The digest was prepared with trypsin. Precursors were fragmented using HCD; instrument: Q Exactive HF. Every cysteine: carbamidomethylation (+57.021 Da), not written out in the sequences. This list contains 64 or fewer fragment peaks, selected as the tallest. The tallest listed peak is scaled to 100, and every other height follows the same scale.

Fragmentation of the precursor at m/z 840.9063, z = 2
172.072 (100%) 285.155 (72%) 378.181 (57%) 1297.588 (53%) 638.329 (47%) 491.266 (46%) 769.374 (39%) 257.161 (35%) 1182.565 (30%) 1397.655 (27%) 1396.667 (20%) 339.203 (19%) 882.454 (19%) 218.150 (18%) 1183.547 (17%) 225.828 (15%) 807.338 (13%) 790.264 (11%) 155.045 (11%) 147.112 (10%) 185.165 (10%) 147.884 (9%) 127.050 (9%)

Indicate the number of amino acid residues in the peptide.
The peptide is 15 residues long.

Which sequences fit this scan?
GNIVDGDQIMFICAK, 99%

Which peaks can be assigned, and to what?
147.112 (y1), 155.045 (b2-NH3), 172.072 (b2), 218.150 (y2), 257.161 (a3), 285.155 (b3), 378.181 (y3), 491.266 (y4), 638.329 (y5), 769.374 (y6), 882.454 (y7), 1182.565 (y10), 1297.588 (y11), 1396.667 (y12)

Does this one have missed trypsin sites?
None.